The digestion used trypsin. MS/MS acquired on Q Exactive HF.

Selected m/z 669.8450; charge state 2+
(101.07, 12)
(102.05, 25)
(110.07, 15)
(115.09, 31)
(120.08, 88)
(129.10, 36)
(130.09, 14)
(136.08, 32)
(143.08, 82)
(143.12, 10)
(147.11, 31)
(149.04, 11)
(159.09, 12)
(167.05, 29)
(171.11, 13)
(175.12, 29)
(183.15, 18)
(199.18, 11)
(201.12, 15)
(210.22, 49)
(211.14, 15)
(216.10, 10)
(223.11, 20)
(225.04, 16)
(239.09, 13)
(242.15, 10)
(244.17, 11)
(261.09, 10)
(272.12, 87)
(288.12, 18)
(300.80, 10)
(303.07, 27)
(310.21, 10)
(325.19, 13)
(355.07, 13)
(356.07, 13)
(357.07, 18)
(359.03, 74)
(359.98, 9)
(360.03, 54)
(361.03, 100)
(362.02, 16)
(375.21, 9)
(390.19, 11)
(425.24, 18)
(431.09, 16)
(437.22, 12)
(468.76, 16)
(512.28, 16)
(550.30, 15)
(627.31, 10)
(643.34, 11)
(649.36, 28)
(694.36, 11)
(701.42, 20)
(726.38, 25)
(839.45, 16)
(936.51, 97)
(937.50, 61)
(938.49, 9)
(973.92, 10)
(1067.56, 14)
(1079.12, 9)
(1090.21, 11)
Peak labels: 147.11 y1 +K; 512.28 y4 +FAF; 627.31 y5 +D; 726.38 y6 +V; 839.45 y7 +L; 936.51 y8 +P; 468.76 y8^2; 1067.56 y9 +M; 143.08 b2 +AA; 272.12 b3 +E; 129.10 y1-H2O; 130.09 y1-NH3; 694.36 b7-H2O; 115.09 a2; 310.21 internal-PLV; 425.24 internal-PLVD; 643.34 internal-PLVDFA; 102.05 immonium E; 120.08 immonium F
Candidate peptides:
#1 AAEMPLVDFAFK (confidence 99%)
Chemical formula: C63H95N13O17S | Monoisotopic mass: 1337.6690 Da | Backbone bonds with an ion: 8 of 11 | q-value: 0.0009 | Residues whose order the peaks leave open: F9-F11